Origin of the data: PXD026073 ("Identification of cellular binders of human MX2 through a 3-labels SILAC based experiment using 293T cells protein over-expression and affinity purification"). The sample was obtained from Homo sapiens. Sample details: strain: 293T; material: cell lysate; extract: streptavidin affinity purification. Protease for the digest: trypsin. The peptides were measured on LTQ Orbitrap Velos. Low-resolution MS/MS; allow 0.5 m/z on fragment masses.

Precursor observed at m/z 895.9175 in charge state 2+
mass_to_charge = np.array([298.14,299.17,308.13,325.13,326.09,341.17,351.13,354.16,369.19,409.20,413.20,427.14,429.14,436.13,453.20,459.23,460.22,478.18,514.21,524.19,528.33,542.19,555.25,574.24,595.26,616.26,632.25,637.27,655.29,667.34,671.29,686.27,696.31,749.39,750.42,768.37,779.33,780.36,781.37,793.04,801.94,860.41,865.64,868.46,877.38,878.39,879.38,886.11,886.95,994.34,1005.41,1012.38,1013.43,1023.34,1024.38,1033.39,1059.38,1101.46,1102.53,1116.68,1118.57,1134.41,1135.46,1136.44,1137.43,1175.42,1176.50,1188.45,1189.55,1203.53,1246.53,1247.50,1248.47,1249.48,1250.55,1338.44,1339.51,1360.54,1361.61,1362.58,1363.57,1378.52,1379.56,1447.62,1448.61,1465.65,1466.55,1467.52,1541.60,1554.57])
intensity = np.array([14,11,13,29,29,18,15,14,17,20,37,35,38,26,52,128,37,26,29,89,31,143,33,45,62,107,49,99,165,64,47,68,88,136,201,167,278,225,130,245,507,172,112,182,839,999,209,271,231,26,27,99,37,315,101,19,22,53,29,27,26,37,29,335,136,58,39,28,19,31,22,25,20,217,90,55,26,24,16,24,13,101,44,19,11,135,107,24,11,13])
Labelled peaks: y3 +SGR(+6) (325.13); y4 +Q (453.20); y5 +Y (616.26); y6 +Y (779.33); y8 +ED (1023.34); y9 +L (1136.44); y10 +L (1249.48); y11 +E (1378.52); y12 +S (1465.65); y13++ +H (801.94); b3 +STH (326.09); b4 +S (413.20); b5 +E (542.19); b6 +L (655.29); b7 +L (768.37); b9 +ED (1012.38); b10 +Y (1175.42); b11 +Y (1338.44); y4-NH3 (436.13); y7-NH3 (877.38); y8-H2O (1005.41); y9-H2O (1118.57); y11-H2O (1360.54); y12-H2O (1447.62); y13-H2O++ (793.04); b5-H2O (524.19); b6-H2O (637.27); b7-H2O (750.42); b9-H2O (994.34); a3 (298.14); a5 (514.21); b9 iso1 (1013.43); y8 iso1 (1024.38); y9 iso1 (1137.43); b10 iso1 (1176.50); y10 iso1 (1250.55); b11 iso1 (1339.51); y11 iso1 (1379.56)
Rank 1: STHSELLEDYYQSGR(+6) (0.99)
Modified residues: a heavy SILAC label on R15
Formula: C70[13C]6H113N21O29
Calculated mass: 1789.8214 Da
Precursor error: -0.6 ppm
Share of listed intensity explained: 55%
Cleavages seen: 10 of 14
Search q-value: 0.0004
From protein: ATP-binding cassette sub-family D member 3 (ABCD3, P28288)
Residues: 348-362
Order not fixed by the main ion series: S1-T2, E8-D9, S13-R15